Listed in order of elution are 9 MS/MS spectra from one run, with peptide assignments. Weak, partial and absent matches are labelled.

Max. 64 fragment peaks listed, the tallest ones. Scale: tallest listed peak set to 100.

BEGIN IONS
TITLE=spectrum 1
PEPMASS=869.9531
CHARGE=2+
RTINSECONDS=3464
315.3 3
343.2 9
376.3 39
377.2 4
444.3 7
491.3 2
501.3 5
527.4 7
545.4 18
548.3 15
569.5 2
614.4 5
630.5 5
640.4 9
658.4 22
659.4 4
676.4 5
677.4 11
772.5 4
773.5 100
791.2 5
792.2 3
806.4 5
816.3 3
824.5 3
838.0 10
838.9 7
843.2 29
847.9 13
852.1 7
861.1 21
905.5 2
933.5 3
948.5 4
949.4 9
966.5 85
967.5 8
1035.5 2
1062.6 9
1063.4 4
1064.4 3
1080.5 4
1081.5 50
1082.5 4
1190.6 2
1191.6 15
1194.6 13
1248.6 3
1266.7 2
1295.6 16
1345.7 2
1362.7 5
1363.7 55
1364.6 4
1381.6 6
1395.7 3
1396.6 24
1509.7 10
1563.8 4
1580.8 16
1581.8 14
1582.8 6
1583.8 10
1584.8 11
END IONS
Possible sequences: {"(+229.16)-LTTIN(+0.98)C(+57.02)EEGDK(+229.16)": "99%"}
Modified residues: a TMT 6/10/11-plex tag on the N-terminus, deamidation on N5, carbamidomethylation on C6 and a TMT 6/10/11-plex tag on K11; Chemical formula: C67[13C]8H125N15[15N]2O27S; Calculated mass: 1737.8861 Da; Bonds covered: 10 of 10
Peak annotations:
a1+: 315.3
b1+: 343.2
y1+: 376.3
y1+ isotope: 377.2
b2+: 444.3
y2+: 491.3
b3-H2O+: 527.4
b3+: 545.4
y3+: 548.3
a4+: 630.5
b4-H2O+: 640.4
b4+: 658.4
y4+: 677.4
b5+: 773.5
y5+: 806.4
precursor-H2O++: 861.1
a6+: 905.5
b6+: 933.5
y6-H2O+: 948.5
y6-NH3+: 949.4
y6+: 966.5
y6+ isotope: 967.5
b7+: 1062.6
y7+: 1081.5
y7+ isotope: 1082.5
b8+: 1191.6
y8+: 1194.6
b9+: 1248.6
y9+: 1295.6
b10-H2O+: 1345.7
b10+: 1363.7
b10+ isotope: 1364.6
y10+: 1396.6

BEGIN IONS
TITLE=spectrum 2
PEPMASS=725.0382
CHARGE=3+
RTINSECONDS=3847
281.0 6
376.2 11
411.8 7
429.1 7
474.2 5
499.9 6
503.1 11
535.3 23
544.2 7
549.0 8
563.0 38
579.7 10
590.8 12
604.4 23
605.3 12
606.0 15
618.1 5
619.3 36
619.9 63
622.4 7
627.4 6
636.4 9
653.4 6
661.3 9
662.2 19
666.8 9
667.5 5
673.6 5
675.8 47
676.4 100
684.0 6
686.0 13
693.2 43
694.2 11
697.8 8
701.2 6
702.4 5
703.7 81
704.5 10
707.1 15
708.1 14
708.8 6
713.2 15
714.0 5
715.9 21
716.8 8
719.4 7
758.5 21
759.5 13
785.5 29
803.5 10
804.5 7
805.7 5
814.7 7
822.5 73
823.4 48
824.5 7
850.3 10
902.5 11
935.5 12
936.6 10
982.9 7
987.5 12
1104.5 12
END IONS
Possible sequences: {"(+229.16)-C(+57.02)VDDHMHLIPTM(+15.99)TK(+229.16) via the M+1 peak": "99%"}
Modified residues: a TMT 6/10/11-plex tag on the N-terminus, carbamidomethylation on C1, oxidation on M12 and a TMT 6/10/11-plex tag on K14; Chemical formula: C87[13C]8H156N22[15N]2O27S3; Calculated mass: 2171.0943 Da; Bonds covered: 7 of 13
Peak annotations:
y1+: 376.2
y5++: 411.8
b7++: 563.0
b3+: 604.4
b3+ isotope: 605.3
b8++: 619.3
b9++: 675.8
b4+: 719.4
y5+: 822.5
y5+ isotope: 823.4
y6+: 935.5
b6+: 987.5

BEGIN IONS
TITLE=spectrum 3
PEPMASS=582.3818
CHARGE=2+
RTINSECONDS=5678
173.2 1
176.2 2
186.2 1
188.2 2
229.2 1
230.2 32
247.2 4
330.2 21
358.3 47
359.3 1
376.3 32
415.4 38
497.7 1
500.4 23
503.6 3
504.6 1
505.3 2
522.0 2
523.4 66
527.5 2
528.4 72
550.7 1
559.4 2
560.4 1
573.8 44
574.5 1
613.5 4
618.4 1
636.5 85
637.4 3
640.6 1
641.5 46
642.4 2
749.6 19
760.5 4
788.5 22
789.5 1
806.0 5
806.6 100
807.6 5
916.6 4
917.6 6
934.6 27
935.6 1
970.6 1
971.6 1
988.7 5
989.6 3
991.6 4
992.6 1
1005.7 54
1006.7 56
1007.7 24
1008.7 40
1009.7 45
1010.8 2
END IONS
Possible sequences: {"(+229.16)-AGGILFK(+229.16)": "98%"}
Modified residues: a TMT 6/10/11-plex tag on the N-terminus and a TMT 6/10/11-plex tag on K7; Chemical formula: C50[13C]8H96N10[15N]2O12; Calculated mass: 1162.7480 Da; Bonds covered: 5 of 6
Peak annotations:
a2+: 330.2
b2+: 358.3
y1+: 376.3
b3+: 415.4
a4+: 500.4
y2+: 523.4
b4+: 528.4
precursor-H2O++: 573.8
a5+: 613.5
y3+: 636.5
y3+ isotope: 637.4
b5+: 641.5
b5+ isotope: 642.4
y4+: 749.6
a6+: 760.5
b6+: 788.5
y5+: 806.6
y5+ isotope: 807.6

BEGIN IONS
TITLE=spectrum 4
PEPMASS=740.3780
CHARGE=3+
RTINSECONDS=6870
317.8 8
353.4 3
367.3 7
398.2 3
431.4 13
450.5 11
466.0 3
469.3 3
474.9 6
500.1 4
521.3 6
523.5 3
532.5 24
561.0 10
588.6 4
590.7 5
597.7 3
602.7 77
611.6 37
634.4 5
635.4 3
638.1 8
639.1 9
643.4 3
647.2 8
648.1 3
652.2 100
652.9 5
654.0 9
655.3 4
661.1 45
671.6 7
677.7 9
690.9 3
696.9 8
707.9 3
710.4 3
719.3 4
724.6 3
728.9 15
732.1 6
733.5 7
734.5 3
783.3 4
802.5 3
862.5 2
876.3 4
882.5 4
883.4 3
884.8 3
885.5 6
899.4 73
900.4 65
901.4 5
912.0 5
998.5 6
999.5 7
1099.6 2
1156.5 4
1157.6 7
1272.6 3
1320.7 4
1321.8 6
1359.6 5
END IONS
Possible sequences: {"(+229.16)-GPHLVQSDGTVPFWAHAGN": "99%"}
Modified residues: a TMT 6/10/11-plex tag on the N-terminus; Chemical formula: C98[13C]4H148N27[15N]O28; Calculated mass: 2218.1122 Da; Bonds covered: 14 of 18
Peak annotations:
y4+: 398.2
b6++: 431.4
y8++: 450.5
y5+: 469.3
b3+: 521.3
b8++: 532.5
b9++: 561.0
b10-H2O++: 602.7
b10++: 611.6
b4+: 634.4
y6-NH3+: 638.1
y18-H2O+++: 639.1
b11-H2O++: 652.2
b16+++: 654.0
y6+: 655.3
b11++: 661.1
b17+++: 677.7
b5+: 733.5
b5+ isotope: 734.5
y7+: 802.5
y8+: 899.4
y9+: 998.5
y10+: 1099.6
y11+: 1156.5
b11+: 1320.7

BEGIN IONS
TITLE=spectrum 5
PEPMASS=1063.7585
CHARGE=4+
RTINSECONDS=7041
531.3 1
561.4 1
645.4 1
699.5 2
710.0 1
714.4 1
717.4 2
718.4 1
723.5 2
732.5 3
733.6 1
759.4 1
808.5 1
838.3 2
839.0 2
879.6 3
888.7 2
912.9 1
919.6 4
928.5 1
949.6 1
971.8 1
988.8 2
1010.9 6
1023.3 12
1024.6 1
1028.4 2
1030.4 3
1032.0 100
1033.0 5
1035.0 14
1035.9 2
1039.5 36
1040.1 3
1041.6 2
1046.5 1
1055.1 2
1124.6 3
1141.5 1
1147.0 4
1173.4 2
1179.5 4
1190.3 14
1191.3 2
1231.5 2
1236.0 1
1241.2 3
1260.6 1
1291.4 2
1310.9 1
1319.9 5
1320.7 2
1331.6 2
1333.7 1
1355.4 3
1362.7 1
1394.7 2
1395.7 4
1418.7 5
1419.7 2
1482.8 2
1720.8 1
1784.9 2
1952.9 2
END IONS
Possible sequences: {"(+229.16)-SLTWPPSGS(+79.97)PSHAGTTPPENGLSEHPC(+57.02)ETEQINAK(+229.16)": "45%", "(+229.16)-SLTWPPSGSPSHAGTT(+79.97)PPENGLSEHPC(+57.02)ETEQINAK(+229.16)": "20%", "(+229.16)-SLTWPPSGSPS(+79.97)HAGTTPPENGLSEHPC(+57.02)ETEQINAK(+229.16)": "15%", "(+229.16)-SLTWPPS(+79.97)GSPSHAGTTPPENGLSEHPC(+57.02)ETEQINAK(+229.16)": "10%"}
Peak annotations for the leading candidate:
b4+: 717.4
b4+ isotope: 718.4
b12-H3PO4++: 723.5
precursor-H3PO4++++: 1039.5
b9-H3PO4+: 1124.6
y31+++: 1179.5
y19++: 1190.3
y23++: 1355.4
y10+: 1418.7
y10+ isotope: 1419.7

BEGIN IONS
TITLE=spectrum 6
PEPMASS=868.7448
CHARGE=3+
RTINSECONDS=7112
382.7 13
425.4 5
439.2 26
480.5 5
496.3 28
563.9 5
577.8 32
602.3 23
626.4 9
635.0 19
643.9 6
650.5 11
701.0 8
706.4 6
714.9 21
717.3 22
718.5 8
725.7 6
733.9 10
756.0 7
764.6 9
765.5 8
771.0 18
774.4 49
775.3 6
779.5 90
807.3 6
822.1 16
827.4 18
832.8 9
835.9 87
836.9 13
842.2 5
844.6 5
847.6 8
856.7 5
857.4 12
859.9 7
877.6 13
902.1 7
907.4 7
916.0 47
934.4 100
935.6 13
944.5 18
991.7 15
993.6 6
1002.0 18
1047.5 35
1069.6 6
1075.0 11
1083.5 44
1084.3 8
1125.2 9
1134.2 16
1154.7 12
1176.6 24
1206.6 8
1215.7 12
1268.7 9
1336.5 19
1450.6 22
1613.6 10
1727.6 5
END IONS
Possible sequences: {"(+229.16)-LHGLNINYNC(+57.02)EIC(+57.02)GN(+0.98)YTYR": "98%"}
Modified residues: a TMT 6/10/11-plex tag on the N-terminus, carbamidomethylation on C10, carbamidomethylation on C13 and deamidation on N15; Chemical formula: C110[13C]4H171N30[15N]O35S2; Calculated mass: 2603.2100 Da; Bonds covered: 16 of 18
Peak annotations:
b5++: 382.7
y3+: 439.2
b2+: 480.5
b7++: 496.3
b8++: 577.8
y4+: 602.3
b9++: 635.0
b4+: 650.5
b10++: 714.9
y5+: 717.3
y11++: 725.7
b5+: 764.6
y6+: 774.4
y6+ isotope: 775.3
b11++: 779.5
y12++: 807.3
b12++: 835.9
b6+: 877.6
b13++: 916.0
y7+: 934.4
y7+ isotope: 935.6
b14++: 944.5
b7+: 991.7
b15++: 1002.0
y8+: 1047.5
b16++: 1083.5
b17-H2O++: 1125.2
b17++: 1134.2
b8+: 1154.7
y9+: 1176.6
b18-H2O++: 1206.6
b18++: 1215.7
b9+: 1268.7
y10+: 1336.5
y11+: 1450.6
y12+: 1613.6
y13+: 1727.6

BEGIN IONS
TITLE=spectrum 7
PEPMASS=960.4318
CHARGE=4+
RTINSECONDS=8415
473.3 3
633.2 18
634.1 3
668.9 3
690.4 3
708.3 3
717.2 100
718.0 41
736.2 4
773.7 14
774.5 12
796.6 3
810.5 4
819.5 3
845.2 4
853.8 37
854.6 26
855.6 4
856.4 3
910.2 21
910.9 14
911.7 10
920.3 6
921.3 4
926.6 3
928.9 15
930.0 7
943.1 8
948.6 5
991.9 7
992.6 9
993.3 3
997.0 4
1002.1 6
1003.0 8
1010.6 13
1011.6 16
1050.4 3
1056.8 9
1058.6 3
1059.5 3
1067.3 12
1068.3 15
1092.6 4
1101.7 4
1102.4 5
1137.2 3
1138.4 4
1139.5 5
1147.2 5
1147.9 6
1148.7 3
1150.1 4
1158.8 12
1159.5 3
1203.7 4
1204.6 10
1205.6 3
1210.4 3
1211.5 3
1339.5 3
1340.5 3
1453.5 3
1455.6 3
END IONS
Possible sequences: {"(+229.16)-NWC(+57.02)EEDM(+15.99)ENGGC(+57.02)EYLC(+57.02)LPAPQINDHSPK(+229.16) via the M+1 peak": "65%", "(+229.16)-NWC(+57.02)EEDM(+15.99)ENGGC(+57.02)EYLC(+57.02)LPAPQ(+0.98)INDHSPK(+229.16)": "10%", "(+229.16)-NWC(+57.02)EEDM(+15.99)ENGGC(+57.02)EYLC(+57.02)LPAPQIN(+0.98)DHSPK(+229.16)": "10%"}
Peak annotations for the leading candidate:
y2+: 473.3
y9++: 633.2
b3+: 690.4
y11++: 717.2
y12++: 773.7
b4+: 819.5
y13++: 853.8
y14++: 910.2
y6+: 926.6
b13++: 928.9
b5+: 948.6
b14++: 1010.6
b15++: 1067.3
b7+: 1210.4
b7+ isotope: 1211.5
b8+: 1339.5
b8+ isotope: 1340.5
b9+: 1453.5

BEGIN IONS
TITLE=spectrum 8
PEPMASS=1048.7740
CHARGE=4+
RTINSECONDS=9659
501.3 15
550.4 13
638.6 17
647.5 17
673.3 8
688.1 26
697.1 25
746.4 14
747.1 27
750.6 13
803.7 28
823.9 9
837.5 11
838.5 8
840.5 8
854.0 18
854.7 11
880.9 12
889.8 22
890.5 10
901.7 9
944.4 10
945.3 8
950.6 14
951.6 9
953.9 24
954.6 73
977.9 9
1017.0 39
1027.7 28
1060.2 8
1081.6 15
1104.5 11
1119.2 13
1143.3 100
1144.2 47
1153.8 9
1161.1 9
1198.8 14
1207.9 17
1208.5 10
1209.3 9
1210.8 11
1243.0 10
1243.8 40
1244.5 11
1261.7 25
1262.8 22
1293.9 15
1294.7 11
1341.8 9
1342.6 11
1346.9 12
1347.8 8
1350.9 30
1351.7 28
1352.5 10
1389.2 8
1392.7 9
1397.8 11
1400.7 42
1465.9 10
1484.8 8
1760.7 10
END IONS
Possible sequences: {"(+229.16)-RN(+0.98)GDGSLLYSVVNTAEPDADEEETHPVDLSSLSSK(+229.16) via the M+1 peak": "85%"}
Modified residues: a TMT 6/10/11-plex tag on the N-terminus, deamidation on N2 and a TMT 6/10/11-plex tag on K35; Chemical formula: C172[13C]8H286N44[15N]2O68; Calculated mass: 4190.0545 Da; Bonds covered: 15 of 34
Peak annotations:
b2+: 501.3
y3+: 550.4
b10++: 647.5
b4+: 673.3
b11++: 697.1
b12++: 746.4
y5+ or y12++: 750.6
b13++: 803.7
y6+: 837.5
b14++: 854.0
b15++: 889.8
y7+: 950.6
y7+ isotope: 951.6
b18++: 1060.2
y19++: 1143.3
y20++: 1207.9
y21++: 1243.0
y10+: 1261.7
y10+ isotope: 1262.8
y22++ or b10+: 1293.9
y23-H2O++: 1341.8
b23++: 1346.9
y23++: 1350.9
b11+: 1392.7
b25++: 1465.9

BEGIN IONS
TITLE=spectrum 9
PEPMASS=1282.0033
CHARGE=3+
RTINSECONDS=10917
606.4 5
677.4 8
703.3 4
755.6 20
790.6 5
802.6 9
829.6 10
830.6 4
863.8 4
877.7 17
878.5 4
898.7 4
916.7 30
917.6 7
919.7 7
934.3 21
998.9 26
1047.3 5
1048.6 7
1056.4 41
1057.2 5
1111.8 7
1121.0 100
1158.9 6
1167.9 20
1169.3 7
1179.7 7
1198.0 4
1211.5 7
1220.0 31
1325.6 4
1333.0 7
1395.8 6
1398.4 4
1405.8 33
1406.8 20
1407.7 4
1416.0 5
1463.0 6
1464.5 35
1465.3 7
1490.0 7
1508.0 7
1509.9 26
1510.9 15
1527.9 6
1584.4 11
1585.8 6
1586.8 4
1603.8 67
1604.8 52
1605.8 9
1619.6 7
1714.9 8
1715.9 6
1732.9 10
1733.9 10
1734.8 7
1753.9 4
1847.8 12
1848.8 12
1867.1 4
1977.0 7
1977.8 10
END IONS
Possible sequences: {"(+229.16)-K(+229.16)LESPPPSTN(+0.98)PFLEDEPTPEMEELATEK(+229.16)": "45%", "(+229.16)-K(+229.16)LESPPPSTNPFLEDEPTPEMEELATEK(+229.16) via the M+1 peak": "45%"}
Peak annotations for the leading candidate:
y3+: 606.4
y4+: 677.4
y10++: 703.3
y5+: 790.6
y12++: 802.6
b3+: 829.6
b3+ isotope: 830.6
b4-H2O+: 898.7
b4+: 916.7
b4+ isotope: 917.6
y6+: 919.7
b13++: 934.3
b14++: 998.9
y7+: 1048.6
b15++: 1056.4
b16++: 1121.0
y18++: 1167.9
y8+: 1179.7
b18++: 1220.0
b9+: 1395.8
y10+: 1405.8
y10+ isotope: 1406.8
y24++: 1464.5
b23++: 1527.9
b24++: 1584.4
y12-H2O+: 1585.8
y12+: 1603.8
y12+ isotope: 1604.8
y13-H2O+: 1714.9
y13+: 1732.9
y13+ isotope: 1733.9
y14+: 1847.8
y14+ isotope: 1848.8
y15+: 1977.0
y15+ isotope: 1977.8

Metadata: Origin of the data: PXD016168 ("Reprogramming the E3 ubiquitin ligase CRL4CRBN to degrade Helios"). The sample originates from Homo sapiens. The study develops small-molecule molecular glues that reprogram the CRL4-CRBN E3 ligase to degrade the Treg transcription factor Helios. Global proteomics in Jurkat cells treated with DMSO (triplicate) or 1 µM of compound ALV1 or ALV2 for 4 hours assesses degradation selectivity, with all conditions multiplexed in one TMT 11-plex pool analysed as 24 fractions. The peptides result from digestion with trypsin. Fragmentation: CID; instrument: Orbitrap Fusion Lumos. Fragment masses are of low resolution, good to about 0.5 m/z.